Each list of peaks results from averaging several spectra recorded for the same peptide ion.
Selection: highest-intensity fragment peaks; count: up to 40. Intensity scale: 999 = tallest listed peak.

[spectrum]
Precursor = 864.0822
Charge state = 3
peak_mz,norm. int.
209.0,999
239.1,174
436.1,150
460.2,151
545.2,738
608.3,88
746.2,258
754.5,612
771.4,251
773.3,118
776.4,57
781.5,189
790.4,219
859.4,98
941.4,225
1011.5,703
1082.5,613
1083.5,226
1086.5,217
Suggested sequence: AHTPTIHLYSSNDAAAADFFDLGR [probable]
PTMs: none; Share of listed intensity explained: 65%
Identified fragments:
m/z 209.0: b2
m/z 1011.5: y9
m/z 1082.5: y10
m/z 754.5: y6
m/z 746.2: b14-H2O 2+ or b14-NH3 2+
m/z 1083.5: y10 M+1
m/z 790.4: b15 2+
m/z 781.5: b15-H2O 2+
m/z 460.2: y4

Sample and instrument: Taxon: Zea mays. These are HCD spectra. Fragment tolerance: 0.5 m/z.